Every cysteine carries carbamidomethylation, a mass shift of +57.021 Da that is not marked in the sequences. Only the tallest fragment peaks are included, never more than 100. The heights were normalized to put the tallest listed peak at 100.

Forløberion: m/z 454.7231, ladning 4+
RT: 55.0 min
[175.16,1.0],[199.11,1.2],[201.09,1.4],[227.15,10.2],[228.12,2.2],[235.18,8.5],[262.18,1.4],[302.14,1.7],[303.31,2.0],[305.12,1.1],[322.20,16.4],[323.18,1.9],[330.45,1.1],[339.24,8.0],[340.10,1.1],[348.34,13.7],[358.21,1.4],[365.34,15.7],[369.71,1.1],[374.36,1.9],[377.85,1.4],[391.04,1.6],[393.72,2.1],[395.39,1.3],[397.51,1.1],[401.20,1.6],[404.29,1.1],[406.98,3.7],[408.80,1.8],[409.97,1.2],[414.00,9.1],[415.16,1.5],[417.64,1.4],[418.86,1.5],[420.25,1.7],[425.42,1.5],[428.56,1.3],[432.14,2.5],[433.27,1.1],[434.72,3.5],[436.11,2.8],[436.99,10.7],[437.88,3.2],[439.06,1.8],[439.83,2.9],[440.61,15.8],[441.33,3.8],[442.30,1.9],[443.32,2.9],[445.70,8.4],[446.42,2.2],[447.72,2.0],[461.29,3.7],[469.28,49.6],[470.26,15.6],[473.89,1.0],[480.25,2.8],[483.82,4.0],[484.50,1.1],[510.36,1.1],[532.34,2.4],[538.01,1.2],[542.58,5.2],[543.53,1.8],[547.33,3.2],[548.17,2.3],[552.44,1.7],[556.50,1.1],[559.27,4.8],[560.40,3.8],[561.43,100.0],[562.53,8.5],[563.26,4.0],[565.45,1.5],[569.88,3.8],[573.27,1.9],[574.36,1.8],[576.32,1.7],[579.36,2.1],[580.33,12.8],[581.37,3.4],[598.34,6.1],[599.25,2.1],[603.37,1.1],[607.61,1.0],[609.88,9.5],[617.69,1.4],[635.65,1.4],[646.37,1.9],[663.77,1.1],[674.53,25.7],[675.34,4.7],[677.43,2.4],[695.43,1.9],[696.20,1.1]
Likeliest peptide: AEKDDGRWYPEFFR, very high, 99%
Elemental formula: C84H114N22O24; Precursor mass error: +14.1 ppm; Explained intensity: 51%; Cleavages seen: 5 of 13; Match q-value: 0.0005; Measured neutral mass: 1814.863 Da; Order not fixed by the main ion series: A1-D5, G6-Y9, F13-R14
Labelled peaks:
322.20 y2
469.28 y3
235.18 y3 2+
348.34 y5 2+
559.27 b5
561.43 b9 2+
609.88 b10 2+
674.53 b11 2+
580.33 y4-H2O
470.26 y3 M+1

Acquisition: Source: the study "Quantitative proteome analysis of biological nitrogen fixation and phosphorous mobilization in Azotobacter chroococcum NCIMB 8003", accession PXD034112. Experimental condition: organism: Azotobacter chroococcum; strain: NCIMB 8003; material: cells. Digestion of the proteins employed trypsin. Acquisition: CID on Orbitrap Fusion. Expect fragment mass errors of up to 0.5 m/z.